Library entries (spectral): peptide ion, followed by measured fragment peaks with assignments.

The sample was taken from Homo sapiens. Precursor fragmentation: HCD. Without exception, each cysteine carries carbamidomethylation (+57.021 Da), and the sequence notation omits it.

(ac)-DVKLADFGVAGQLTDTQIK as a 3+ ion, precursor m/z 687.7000
	120.081 14% "imm(F)"
	129.066 11% "int. AG"
	129.103 8% "y1-H2O"
	130.087 4% "y1-NH3"
	146.093 4%
	147.113 9% "y1"
	169.061 6%
	186.088 17% "int. GQ"
	197.129 4%
	217.083 4% "int. TD"
	230.114 4% "int. TQ"
	257.125 17% "int. AGQ"
	260.198 7% "y2"
	272.173 4%
	299.172 3% "int. GQL"
	345.141 4% "int. DTQ"
	385.221 4%
	388.258 6% "y3"
	428.181 4%
	430.737 4%
	444.733 9% "b8^2"
	446.187 6%
	456.253 3%
	464.760 8% "y8-H2O^2"
	480.270 18%
	484.757 3%
	485.259 4% "b9-H2O^2"
	489.304 24% "y4"
	493.765 5% "y9-NH3^2"
	494.267 15% "b9^2"
	529.787 9% "b10^2"
	559.274 9%
	569.344 6% "b5"
	604.332 22% "y5"
	678.867 5% "b13^2"
	684.370 26% "b6"
	705.380 88% "y6"
	741.396 4%
	759.418 3%
	775.379 4%
	800.457 5% "y7-H2O"
	818.464 65% "y7"
	824.938 3%
	831.440 8% "b7"
	860.462 4% "a8"
	861.477 4%
	874.448 4%
	888.459 100% "b8"
	911.482 4%
	928.502 5% "y8-H2O"
	929.498 11% "y8-NH3"
	946.521 13% "y8"
	959.529 29% "a9"
	968.515 5%
	985.531 3% "y9-H2O"
	986.526 10% "y9-NH3"
	987.528 65% "b9"
	1003.544 53% "y9"
	1030.574 8%
	1057.549 6% "y10-NH3"
	1058.565 26% "b10"
	1074.582 29% "y10"
	1115.589 13% "b11"
	1243.645 13% "b12"
Probability correct: 99%

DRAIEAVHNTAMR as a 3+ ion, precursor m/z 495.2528
	110.072 83% "imm(H)"
	129.102 2%
	158.092 6% "y1-NH3"
	173.128 2%
	175.119 17% "y1"
	216.098 3% "int. NT"
	252.110 6% "int. HN"
	255.109 6% "b2-NH3"
	272.135 2% "b2"
	287.135 2% "int. NTA"
	289.132 5% "y2-NH3"
	306.159 2% "y2"
	314.169 1% "int. AIE"
	326.145 4% "b3-NH3"
	343.171 2% "b3"
	356.170 6% "y6-H2O^2"
	356.664 11% "y6-NH3^2"
	365.176 57% "y6^2"
	377.197 11% "y3"
	408.806 2%
	414.709 5% "y7^2"
	428.260 2% "a4"
	432.738 2%
	439.229 2% "b4-NH3"
	446.249 2%
	446.737 19% "b8^2"
	450.231 5% "y8^2"
	451.237 6%
	454.973 6%
	456.255 6% "b4"
	456.911 15% "y12^3"
	460.235 3% "y4-H2O"
	478.244 35% "y4"
	481.248 2%
	483.903 2%
	489.249 9% "parent-H2O^3"
	489.579 22% "parent-NH3^3"
	503.757 11% "b9^2"
	513.315 1%
	541.308 5%
	545.274 5% "b10-H2O^2"
	554.281 6% "b10^2"
	557.304 5% "a5"
	568.280 2%
	574.275 7% "y5-H2O"
	575.261 14% "y5-NH3"
	581.287 2% "b11-NH3^2"
	585.299 35% "b5"
	589.798 6% "b11^2"
	592.287 100% "y5"
	606.815 5% "y11^2"
	612.383 5%
	628.337 13% "a6"
	640.375 7%
	648.333 2%
	656.336 65% "b6"
	664.330 2%
	712.323 8% "y6-NH3"
	727.408 47% "a7"
	729.342 34% "y6"
	755.404 83% "b7"
	828.417 2% "y7"
	862.842 2%
	1216.325 2%
Probability correct: 99%

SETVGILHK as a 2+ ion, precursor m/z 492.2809
	110.072 39% "imm(H)"
	120.081 26%
	126.055 36%
	129.103 36% "y1-H2O"
	130.087 18% "y1-NH3"
	136.076 8%
	144.066 5%
	147.113 23% "y1"
	154.050 37%
	155.118 11%
	156.077 17%
	169.134 8%
	171.077 32%
	173.129 49% "int. TV-CO"
	175.119 10%
	183.113 7% "int. TV-H2O"
	185.165 6%
	189.088 97% "a2"
	191.118 7%
	197.129 6%
	199.071 6% "b2-H2O"
	199.180 6%
	201.124 17% "int. TV"
	213.087 7%
	217.082 97% "b2"
	223.156 8% "int. LH-CO"
	226.119 8%
	234.124 6%
	240.135 3% "int. TVG-H2O"
	248.151 9%
	251.151 28% "int. LH"
	258.145 7% "int. TVG"
	266.162 46% "y2-H2O"
	269.162 7%
	272.125 7%
	274.105 3%
	282.109 8%
	284.172 48% "y2"
	300.120 53% "b3-H2O"
	318.131 31% "b3"
	362.218 6%
	371.193 16%
	372.229 14%
	373.227 9%
	379.247 6% "y3-H2O"
	393.263 15%
	397.257 32% "y3"
	399.189 5% "b4-H2O"
	421.258 26% "int. GILH"
	439.268 10%
	440.265 3%
	445.649 5%
	510.341 7% "y4"
	520.327 13%
	549.354 11%
	567.363 100% "y5"
	593.375 7%
	603.363 9%
	621.378 11%
	639.385 7%
	666.433 39% "y6"
	749.471 7% "y7-H2O"
	767.479 49% "y7"
	773.386 5%
Probability correct: 99%